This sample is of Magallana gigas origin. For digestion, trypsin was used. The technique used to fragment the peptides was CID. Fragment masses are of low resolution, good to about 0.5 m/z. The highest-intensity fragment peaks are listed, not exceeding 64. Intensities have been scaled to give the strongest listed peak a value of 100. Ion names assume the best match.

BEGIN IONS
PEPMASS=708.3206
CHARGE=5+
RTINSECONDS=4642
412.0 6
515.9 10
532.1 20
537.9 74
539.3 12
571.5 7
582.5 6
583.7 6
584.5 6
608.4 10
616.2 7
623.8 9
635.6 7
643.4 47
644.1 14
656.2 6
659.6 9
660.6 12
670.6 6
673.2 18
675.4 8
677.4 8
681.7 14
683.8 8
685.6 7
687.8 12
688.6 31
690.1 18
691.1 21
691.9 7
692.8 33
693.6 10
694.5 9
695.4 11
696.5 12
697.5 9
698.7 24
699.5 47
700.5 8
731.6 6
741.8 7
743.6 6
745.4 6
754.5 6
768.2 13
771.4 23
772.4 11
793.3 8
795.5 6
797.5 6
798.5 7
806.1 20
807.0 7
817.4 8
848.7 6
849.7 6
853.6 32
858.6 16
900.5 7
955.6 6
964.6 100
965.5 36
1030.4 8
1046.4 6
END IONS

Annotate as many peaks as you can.
616.2 [y5], 643.4 [b10^2 or y16^3], 656.2 [b5], 745.4 [y6], 771.4 [b6], 772.4 [b6 isotope], 793.3 [b20^3], 806.1 [b13^2], 858.6 [y14^2], 900.5 [b7], 964.6 [y16^2], 1046.4 [y8]

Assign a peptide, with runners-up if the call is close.
1. KPEDWDEKEKIPDPDAEKPEDWDENEPEK [0.99]

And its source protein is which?
Calnexin (A0A8W8L8I4), residues 326 to 354; it is shared, with other genes numbering 8.

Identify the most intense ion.
The ion at m/z 964.6 is y16^2, corresponding to the last 16 residues (PDAEKPEDWDENEPEK), charge 2+.

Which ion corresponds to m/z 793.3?
At m/z 793.3: b20^3, corresponding to the first 20 residues (KPEDWDEKEKIPDPDAEKPE), charge 3+.

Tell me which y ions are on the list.
y5, y6, y8, y14 and y16.